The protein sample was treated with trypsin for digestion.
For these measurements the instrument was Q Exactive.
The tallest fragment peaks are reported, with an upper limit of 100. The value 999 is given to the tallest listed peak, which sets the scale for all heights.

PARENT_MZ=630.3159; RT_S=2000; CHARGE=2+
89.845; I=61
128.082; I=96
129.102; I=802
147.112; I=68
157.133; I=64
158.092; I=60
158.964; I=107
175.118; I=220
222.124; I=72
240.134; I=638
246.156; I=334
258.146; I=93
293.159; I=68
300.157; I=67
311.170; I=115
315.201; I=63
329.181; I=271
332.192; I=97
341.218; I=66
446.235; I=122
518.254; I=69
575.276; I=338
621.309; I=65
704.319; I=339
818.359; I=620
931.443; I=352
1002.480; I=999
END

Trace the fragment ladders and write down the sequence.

The neutral mass of the precursor (m/z 630.3159, 2+) is 1258.617 Da.

y series, read from the C-terminus, beginning at water plus a proton (19.018):
y1 175.118: +156.100 = R
y2 246.156: +71.038 = A
y4 446.235: +200.079 = a gap that may be A + E (this step gives no order)
y5 575.276: +129.041 = E
y6 704.319: +129.043 = E
y7 818.359: +114.040 = N
y8 931.443: +113.084 = L/I
y9 1002.480: +71.037 = A
Final y -> MH+: 257.14 = a gap that may be E + K, or R + T (this step gives no order)

b fragments, read from the N-terminus, starting with one proton (1.007):
b2 258.146: +257.139 = a gap that may be E + K, or R + T (this step gives no order)
b3 329.181: +71.035 = A

What the steps support is [gap 257.139]ALNEE[gap 200.079]AR; they leave the rest open. Mass does not tell L from I, so L stands for either.

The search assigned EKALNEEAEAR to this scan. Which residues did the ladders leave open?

The gap of 257.139 is EK, calculated 257.138.
The gap of 200.079 is AE, calculated 200.080.
Peptide mass: 1258.615 Da (calculated).

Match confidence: very strong
Fragment ions: 158.092: y1-NH3+; 175.118: y1+; 240.134: b2-H2O+; 246.156: y2+; 258.146: b2+; 311.170: b3-H2O+; 329.181: b3+; 446.235: y4+; 575.276: y5+; 621.309: p-H2O++; 704.319: y6+; 818.359: y7+; 931.443: y8+; 1002.480: y9+